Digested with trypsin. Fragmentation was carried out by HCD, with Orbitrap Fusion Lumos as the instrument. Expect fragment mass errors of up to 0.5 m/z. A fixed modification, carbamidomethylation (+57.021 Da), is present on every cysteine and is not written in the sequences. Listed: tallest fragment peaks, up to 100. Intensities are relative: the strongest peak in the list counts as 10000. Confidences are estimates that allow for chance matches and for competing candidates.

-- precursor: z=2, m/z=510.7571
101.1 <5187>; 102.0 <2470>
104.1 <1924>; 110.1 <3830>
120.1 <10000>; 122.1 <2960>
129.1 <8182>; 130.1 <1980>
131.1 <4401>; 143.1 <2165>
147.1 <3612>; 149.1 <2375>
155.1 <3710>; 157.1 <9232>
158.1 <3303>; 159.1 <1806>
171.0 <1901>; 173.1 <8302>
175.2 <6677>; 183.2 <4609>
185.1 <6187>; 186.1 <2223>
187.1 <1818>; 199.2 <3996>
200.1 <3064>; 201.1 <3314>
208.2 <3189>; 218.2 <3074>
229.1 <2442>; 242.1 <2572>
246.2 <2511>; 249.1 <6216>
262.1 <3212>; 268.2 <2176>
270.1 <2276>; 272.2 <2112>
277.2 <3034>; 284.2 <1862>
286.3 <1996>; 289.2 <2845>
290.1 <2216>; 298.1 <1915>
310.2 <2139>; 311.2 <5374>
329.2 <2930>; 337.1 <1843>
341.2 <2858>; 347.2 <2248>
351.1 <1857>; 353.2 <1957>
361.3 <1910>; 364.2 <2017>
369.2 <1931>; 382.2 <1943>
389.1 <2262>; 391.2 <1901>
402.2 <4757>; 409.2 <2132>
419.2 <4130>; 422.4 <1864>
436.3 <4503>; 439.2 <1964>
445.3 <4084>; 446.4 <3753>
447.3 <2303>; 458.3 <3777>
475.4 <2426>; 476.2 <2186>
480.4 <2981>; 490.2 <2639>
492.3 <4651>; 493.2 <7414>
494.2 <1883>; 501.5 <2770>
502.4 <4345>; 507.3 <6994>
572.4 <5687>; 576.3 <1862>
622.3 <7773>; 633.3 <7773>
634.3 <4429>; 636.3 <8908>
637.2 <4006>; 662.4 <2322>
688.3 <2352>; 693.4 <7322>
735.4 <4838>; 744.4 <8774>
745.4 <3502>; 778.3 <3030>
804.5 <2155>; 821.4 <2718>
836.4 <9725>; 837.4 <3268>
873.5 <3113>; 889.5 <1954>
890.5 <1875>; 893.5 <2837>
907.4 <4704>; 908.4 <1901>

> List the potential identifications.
{"LATVCEEAK": "99%"}

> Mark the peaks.
147.1	y1
218.2	y2
347.2	y3
476.2	y4
636.3	y5
735.4	y6
836.4	y7
907.4	y8
185.1	b2
286.3	b3
129.1	y1-H2O
268.2	b3-H2O
157.1	a2
637.2	y5 M+1
837.4	y7 M+1
908.4	y8 M+1

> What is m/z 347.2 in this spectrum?
m/z 347.2: y3, the last 3 residues (EAK), charge 1+.